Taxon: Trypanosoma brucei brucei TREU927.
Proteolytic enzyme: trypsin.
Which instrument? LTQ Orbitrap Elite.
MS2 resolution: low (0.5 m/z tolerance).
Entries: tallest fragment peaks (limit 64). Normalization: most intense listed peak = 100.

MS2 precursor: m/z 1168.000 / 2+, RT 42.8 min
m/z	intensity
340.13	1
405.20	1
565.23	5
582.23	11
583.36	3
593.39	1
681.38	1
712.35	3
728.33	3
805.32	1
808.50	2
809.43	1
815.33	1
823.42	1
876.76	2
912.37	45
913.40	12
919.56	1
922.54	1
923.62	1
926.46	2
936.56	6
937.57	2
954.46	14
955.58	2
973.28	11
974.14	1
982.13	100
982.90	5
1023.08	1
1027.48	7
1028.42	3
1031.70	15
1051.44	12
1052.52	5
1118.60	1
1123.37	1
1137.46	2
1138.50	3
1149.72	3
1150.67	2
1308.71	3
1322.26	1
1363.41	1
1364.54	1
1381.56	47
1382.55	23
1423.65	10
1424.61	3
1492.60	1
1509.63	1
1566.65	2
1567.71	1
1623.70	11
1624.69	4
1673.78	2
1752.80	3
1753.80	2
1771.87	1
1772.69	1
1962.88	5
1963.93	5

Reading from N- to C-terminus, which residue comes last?
The residue is arginine (R).

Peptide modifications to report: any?
Yes. Present: carbamidomethylation on C17.

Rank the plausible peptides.
SWVPLEGGQPEQDPSYC(+57.02)DDR (firm)

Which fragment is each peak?
405.20 [y_3], 565.23 [y_4], 583.36 [b_5], 712.35 [b_6], 728.33 [y_5], 808.50 [b_8-H2O], 809.43 [b_8-H2O M+1], 815.33 [y_6], 876.76 [y_15(2+)], 912.37 [y_7], 913.40 [y_7 M+1], 936.56 [b_9-H2O], 954.46 [b_9], 955.58 [b_9 M+1], 973.28 [y_17-H2O(2+) or y_17-NH3(2+)], 982.13 [y_17(2+)], 1027.48 [y_8], 1028.42 [y_8 M+1], 1031.70 [y_18(2+)], 1051.44 [b_10], 1052.52 [b_10 M+1], 1138.50 [y_9-NH3], 1308.71 [b_12], 1381.56 [y_11], 1382.55 [y_11 M+1], 1423.65 [b_13], 1424.61 [b_13 M+1], 1623.70 [y_14], 1624.69 [y_14 M+1], 1962.88 [y_17], 1963.93 [y_17 M+1]

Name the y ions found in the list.
y3, y4, y5, y6, y7, y8, y11, y14, y15, y17 and y18.

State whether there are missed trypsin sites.
There are none.

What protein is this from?
SAM-dependent MTase RsmB/NOP-type domain-containing protein (Tb11.01.8230, Q381D3), residues 629 to 648.